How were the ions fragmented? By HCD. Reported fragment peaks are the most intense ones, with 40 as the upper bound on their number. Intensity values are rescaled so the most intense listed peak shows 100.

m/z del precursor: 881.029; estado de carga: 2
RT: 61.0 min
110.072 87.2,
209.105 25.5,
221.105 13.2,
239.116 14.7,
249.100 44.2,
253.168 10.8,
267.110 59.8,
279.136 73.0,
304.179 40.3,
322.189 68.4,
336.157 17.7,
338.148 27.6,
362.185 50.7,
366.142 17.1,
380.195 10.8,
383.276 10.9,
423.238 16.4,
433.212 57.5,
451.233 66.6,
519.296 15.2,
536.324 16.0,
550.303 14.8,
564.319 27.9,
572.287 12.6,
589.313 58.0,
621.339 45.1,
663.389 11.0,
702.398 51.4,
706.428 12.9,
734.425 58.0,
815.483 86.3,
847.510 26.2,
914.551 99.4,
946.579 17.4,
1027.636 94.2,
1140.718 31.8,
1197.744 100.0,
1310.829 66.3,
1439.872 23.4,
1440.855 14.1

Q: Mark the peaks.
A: 1197.744 [y11]; 914.551 [y8]; 1027.636 [y9]; 110.072 [immonium H]; 815.483 [y7]; 279.136 [y2]; 322.189 [b3]; 451.233 [b4]; 1310.829 [y12]; 267.110 [int HE]; 589.313 [y5]; 734.425 [b7]; 433.212 [y4]; 702.398 [y6]; 362.185 [int HEL-H2O]; 621.339 [b6]; 249.100 [int HE-H2O]; 304.179 [b3-H2O]; 1140.718 [y10]; 564.319 [b5]; 338.148 [int AHE]; 847.510 [b8]; 209.105 [int AH]; 1439.872 [y13]; 336.157 [y3]; 946.579 [b9]; 423.238 [a4]; 536.324 [a5]; 239.116 [int HE-CO]; 706.428 [a7]; 572.287 [y5-NH3]; 380.195 [int HEL]

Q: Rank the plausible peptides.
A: LAHELGLLVILRPGPY
Match probability: 0.99
Could also be: n/a

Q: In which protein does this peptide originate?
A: Beta-galactosidase (GLB1, P16278), residues 110 to 125.

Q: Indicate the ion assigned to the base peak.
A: Ion y11 is the peak at m/z 1197.744: the last 11 residues (GLLVILRPGPY), charge 1+.